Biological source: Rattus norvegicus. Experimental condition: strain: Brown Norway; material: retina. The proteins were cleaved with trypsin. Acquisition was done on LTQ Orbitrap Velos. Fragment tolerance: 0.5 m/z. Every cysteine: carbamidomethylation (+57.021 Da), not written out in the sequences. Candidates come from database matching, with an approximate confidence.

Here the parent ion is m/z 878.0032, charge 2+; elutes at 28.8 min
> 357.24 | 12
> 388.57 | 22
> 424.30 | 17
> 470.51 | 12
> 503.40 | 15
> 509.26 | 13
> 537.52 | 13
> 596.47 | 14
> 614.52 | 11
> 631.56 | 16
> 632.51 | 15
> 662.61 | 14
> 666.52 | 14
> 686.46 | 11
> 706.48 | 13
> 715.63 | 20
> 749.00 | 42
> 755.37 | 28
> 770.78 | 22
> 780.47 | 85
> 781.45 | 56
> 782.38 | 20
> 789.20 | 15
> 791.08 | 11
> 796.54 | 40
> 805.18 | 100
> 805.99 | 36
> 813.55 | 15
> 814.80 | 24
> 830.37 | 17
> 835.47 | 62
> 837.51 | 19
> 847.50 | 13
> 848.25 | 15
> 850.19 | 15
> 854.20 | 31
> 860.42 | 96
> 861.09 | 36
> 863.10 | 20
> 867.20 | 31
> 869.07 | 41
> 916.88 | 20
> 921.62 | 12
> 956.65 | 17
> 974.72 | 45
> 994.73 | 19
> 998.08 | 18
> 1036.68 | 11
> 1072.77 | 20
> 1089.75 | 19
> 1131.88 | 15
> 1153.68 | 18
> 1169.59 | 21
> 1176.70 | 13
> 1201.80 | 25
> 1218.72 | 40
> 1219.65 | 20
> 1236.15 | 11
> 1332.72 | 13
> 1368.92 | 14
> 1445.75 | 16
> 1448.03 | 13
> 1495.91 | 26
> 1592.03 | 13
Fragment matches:
503.40	y4+
631.56	y5+ +K
974.72	y8+ +LTE
1089.75	y9+ +D
1218.72	y10+ +E
1445.75	y12+ +NI
424.30	b4+
537.52	b5+ +I
1495.91	b13+
805.18	b14++ +L
614.52	y5-NH3+
956.65	y8-H2O+
666.52	b6+ or y11++
869.07	parent-H2O++
1219.65	y10+ iso1
Assignment: PVINIEDLTEKDKLK
Certainty: 99%
PTMs: none
Error: +5.3 ppm
Matched intensity: 26%
Order not shown by the fragments: P1-I3, L8-E10, D12-K13